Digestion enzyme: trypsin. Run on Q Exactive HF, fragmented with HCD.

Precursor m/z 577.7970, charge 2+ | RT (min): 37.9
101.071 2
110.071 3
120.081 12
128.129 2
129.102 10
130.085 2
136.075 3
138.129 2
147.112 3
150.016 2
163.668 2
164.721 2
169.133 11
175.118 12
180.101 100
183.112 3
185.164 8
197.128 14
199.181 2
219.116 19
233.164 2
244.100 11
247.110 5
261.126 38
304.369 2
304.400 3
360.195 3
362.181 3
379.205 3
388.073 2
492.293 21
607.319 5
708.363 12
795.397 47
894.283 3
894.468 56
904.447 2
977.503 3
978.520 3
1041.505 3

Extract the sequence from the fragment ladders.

In neutral form, the 2+ precursor at m/z 577.7970 has a mass of 1153.579 Da.

From a start of water plus a proton (19.018), the y ions read from the C-terminal end:
y1 175.118: +156.100 = R
y3 379.205: +204.087 = a gap, perhaps F + G
y4 492.293: +113.088 = L/I
y5 607.319: +115.026 = D
y6 708.363: +101.044 = T
y7 795.397: +87.034 = S
y8 894.468: +99.071 = V
y9 1041.505: +147.037 = M(+15.99)
Difference between MH+ and the last y ion: 113.08 = L/I

b series (read from the N-terminus; start 1.007, a proton):
b2 261.126: +260.119 = a gap, perhaps L/I + M(+15.99), or P + Y
b3 360.195: +99.069 = V

Partial sequence: LM(ox)VSTDL<gap 204.087>R. I and L are not distinguished.

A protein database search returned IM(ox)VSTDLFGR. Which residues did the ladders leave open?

FG weighs 204.090, for the gap of 204.087.
The peptide's calculated mass is 1153.580 Da.

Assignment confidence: 99%
Ion assignments:
immonium F: 120.081
y1+: 175.118
b2-CH4SO+: 197.128
M(ox)V-CO internal: 219.116
M(ox)V internal: 247.110
b2+: 261.126
b3+: 360.195
y3-NH3+: 362.181
y3+: 379.205
y4+: 492.293
y5+: 607.319
y6+: 708.363
y7+: 795.397
y8+: 894.468
y9-CH4SO+: 977.503
y9+: 1041.505